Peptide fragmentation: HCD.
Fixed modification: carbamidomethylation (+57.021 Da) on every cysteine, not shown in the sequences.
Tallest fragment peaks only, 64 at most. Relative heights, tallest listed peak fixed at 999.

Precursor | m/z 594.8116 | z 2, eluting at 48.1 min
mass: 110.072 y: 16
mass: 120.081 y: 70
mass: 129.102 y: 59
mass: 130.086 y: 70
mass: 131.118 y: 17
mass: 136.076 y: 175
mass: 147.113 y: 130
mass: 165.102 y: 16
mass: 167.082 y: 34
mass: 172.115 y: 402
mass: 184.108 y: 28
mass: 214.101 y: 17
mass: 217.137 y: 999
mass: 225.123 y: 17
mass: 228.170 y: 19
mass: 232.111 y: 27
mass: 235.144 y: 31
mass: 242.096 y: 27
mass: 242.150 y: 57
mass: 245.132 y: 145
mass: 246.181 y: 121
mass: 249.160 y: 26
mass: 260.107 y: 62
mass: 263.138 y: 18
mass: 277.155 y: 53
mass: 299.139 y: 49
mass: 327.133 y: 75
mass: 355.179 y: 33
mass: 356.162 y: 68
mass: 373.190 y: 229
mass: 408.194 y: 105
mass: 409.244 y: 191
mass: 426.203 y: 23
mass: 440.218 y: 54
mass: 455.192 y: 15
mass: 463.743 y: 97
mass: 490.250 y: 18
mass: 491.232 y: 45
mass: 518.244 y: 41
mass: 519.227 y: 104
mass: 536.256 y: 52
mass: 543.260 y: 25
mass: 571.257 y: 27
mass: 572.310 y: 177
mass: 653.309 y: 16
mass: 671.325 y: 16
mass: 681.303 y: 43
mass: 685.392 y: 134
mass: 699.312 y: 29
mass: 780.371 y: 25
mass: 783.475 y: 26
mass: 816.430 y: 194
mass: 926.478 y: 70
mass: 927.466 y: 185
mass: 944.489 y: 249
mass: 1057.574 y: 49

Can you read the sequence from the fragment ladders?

Neutral precursor mass: 1187.609 Da, from m/z 594.8116 at charge 2+.

y ions in order from the C-terminus, measured from water plus a proton (19.018):
y1 147.113: +128.095 = K
y2 246.181: +99.068 = V
y3 409.244: +163.063 = Y
y4 572.310: +163.066 = Y
y5 685.392: +113.082 = L/I
y6 816.430: +131.038 = M
y7 944.489: +128.059 = Q
y8 1057.574: +113.085 = L/I
How far from the last y ion to MH+? 131.04 = M

Start at 1.007 (a proton) and follow the b series from the N-terminus:
b2 245.132: +244.125 = a mass that would fit F + P, or L/I + M
b3 373.190: +128.058 = Q
b ion 780.371: +407.181 = a gap, not read here
From the final b ion to the whole peptide (MH+ minus water): 390.23 = a gap, not read here

This spectrum was matched to MIQMLYYVK, which has a computed mass of 1187.608 Da. These steps cannot tell L from I.

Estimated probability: 99%
Fragment matches:
- y1+, 147.11
- y2+, 246.18
- y3+, 409.24
- y4+, 572.31
- y5+, 685.39
- y6+, 816.43
- y7+, 944.49
- y8+, 1057.57
- b2+, 245.13
- b3+, 373.19
- b6+, 780.37
- y1-H2O+, 129.10
- y1-NH3+, 130.09
- y2-H2O+, 228.17
- y7-NH3+, 927.47
- b3-H2O+, 355.18
- b3-NH3+, 356.16
- a2+, 217.14
- int. QM-CO, 232.11
- int. YV-CO, 235.14
- int. IQ, 242.15
- int. LY-CO, 249.16
- int. QM, 260.11
- int. YV, 263.14
- int. LY, 277.16
- int. YY-CO, 299.14
- int. YY, 327.13
- int. MLY, 408.19
- int. YYV, 426.20
- int. LYY, 440.22
- int. QMLY, 536.26
- int. MLYY, 571.26
- imm Y, 136.08